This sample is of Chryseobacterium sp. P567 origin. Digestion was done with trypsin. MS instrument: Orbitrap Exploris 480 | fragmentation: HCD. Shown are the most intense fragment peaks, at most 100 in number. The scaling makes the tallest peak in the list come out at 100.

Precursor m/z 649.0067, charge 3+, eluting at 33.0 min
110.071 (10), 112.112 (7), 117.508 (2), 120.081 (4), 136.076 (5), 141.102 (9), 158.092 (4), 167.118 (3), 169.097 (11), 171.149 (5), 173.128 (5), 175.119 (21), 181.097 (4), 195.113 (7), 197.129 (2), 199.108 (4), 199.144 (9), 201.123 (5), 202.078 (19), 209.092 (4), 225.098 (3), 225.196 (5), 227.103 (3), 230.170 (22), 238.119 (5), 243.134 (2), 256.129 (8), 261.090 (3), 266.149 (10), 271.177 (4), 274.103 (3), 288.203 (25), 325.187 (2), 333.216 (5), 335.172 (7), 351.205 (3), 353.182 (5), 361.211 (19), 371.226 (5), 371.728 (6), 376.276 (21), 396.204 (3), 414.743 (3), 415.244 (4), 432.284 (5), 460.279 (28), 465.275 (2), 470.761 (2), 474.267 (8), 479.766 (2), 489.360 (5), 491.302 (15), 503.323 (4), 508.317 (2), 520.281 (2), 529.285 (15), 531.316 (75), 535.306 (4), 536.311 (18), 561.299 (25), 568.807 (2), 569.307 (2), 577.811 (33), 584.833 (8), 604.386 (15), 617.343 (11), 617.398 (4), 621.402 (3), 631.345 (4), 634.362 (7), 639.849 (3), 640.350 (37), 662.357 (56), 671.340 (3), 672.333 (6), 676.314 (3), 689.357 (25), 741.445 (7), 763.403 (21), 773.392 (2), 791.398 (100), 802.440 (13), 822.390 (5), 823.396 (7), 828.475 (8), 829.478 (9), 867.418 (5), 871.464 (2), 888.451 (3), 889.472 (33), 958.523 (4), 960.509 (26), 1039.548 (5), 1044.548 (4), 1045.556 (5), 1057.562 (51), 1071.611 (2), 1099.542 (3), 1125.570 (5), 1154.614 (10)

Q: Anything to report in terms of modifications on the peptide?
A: Yes, list a TMT 6/10/11-plex tag on the N-terminus.

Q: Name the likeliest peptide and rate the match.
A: {"(tmt)-MVAMEPPASLQSGEIR": 0.99}

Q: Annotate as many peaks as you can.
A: y1 (175.12) | y2 (288.20) | y4 (474.27) | y5 (561.30) | y6 (689.36) | y7 (802.44) | y8 (889.47) | y9 (960.51) | y10 (1057.56) | y10(2+) (529.29) | y11 (1154.61) | y11(2+) (577.81) | b1 (361.21) | b2 (460.28) | b3 (531.32) | b4 (662.36) | b5 (791.40) | b6 (888.45) | y1-NH3 (158.09) | y2-NH3 (271.18) | y6-H2O (671.34) | y6-NH3 (672.33) | y8-H2O (871.46) | y10-H2O (1039.55) | y10-H2O(2+) (520.28) | y11-H2O(2+) (568.81) | b5-H2O (773.39) | b9-H2O (1125.57) | a1 (333.22) | a2 (432.28) | a3 (503.32) | a4 (634.36) | a5 (763.40) | int PA-CO (141.10) | int PP-CO (167.12) | int PA (169.10) | int SL-CO (173.13) | int PP (195.11) | int EP-CO (199.11) | int SL (201.12) | int EP-H2O (209.09) | int EP (227.10) | int PAS-H2O (238.12) | int EI (243.13) | int PAS (256.13) | int ME (261.09) | int PPA (266.15) | int SGE (274.10) | int PPAS (353.18) | intact tag (230.17) | y11-H2O(2+) M+1 (569.31)

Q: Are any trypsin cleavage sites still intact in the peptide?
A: No site was missed.

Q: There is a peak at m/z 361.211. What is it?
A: mz=361.211; ion=b1; description=the first residue (M), charge 1+